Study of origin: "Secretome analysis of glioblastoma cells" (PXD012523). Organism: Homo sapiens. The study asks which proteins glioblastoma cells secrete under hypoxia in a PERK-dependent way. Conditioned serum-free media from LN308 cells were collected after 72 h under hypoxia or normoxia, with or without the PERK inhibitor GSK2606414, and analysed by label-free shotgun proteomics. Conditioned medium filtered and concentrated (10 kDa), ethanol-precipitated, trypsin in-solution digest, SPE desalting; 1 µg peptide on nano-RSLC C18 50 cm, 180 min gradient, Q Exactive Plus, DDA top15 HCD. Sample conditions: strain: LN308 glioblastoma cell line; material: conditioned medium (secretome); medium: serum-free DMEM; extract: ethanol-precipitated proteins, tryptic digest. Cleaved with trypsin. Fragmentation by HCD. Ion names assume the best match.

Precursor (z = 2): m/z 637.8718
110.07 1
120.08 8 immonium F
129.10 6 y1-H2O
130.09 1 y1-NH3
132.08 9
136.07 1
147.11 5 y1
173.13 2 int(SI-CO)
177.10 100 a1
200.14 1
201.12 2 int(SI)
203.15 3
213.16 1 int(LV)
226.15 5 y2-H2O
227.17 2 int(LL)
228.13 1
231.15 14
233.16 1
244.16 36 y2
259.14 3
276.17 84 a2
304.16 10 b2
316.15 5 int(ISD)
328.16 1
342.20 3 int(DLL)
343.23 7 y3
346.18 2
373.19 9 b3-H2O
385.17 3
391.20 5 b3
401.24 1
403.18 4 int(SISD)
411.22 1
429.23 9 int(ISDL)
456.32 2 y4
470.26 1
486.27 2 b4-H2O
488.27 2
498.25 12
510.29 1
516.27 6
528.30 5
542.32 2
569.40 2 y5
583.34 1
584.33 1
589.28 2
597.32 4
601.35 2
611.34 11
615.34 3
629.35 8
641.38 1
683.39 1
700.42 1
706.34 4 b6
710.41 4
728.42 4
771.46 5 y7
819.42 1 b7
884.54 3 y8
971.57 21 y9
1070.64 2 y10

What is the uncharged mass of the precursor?
Applying (m/z − 1.00728) × 2 yields 1273.729 Da.

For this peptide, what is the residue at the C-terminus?
Lysine [K].

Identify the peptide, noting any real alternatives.
(cam)-FVSISDLLVPK
Confidence in the match: 0.90